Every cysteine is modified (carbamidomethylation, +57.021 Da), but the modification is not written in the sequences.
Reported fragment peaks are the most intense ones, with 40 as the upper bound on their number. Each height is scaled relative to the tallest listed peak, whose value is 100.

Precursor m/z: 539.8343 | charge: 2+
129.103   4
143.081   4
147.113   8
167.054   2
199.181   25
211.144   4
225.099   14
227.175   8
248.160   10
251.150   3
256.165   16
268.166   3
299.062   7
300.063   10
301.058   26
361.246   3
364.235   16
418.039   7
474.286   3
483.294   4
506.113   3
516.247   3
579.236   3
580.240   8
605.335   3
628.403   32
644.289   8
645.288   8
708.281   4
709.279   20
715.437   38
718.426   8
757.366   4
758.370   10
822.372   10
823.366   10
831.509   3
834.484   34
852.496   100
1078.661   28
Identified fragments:
147.113,y1
248.160,y2
361.246,y3
628.403,y6
715.437,y7
852.496,y8
483.294,y9++
227.175,b2
364.235,b3
718.426,b7
831.509,b8
129.103,y1-H2O
834.484,y8-H2O
474.286,y9-H2O++
199.181,a2
1078.661,precursor
225.099,internal-HS
251.150,internal-IH
268.166,internal-PAV
Proposed sequence: IIHSPAVLTK
Assignment confidence: 99%
Alternatives: none found
Mods: none
Molecular formula: C50H87N13O13
Mass error: -0.5 ppm
Cleavages seen: 7 of 9
Taxon: Trichoplusia ni
Observed mass: 1077.654 Da
Order taken from the database: P5-V7

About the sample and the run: Species in the dataset: Spodoptera frugiperda and Trichoplusia ni. The sample: strain: High Five; material: cells; extract: tryptic peptides, high pH reversed-phase prefractionated; method: MaxQuant Andromeda peak list, HCD FTMS. Digestion enzyme: trypsin. Fragment peaks have been charge-reduced to 1+ wherever their charge could be determined.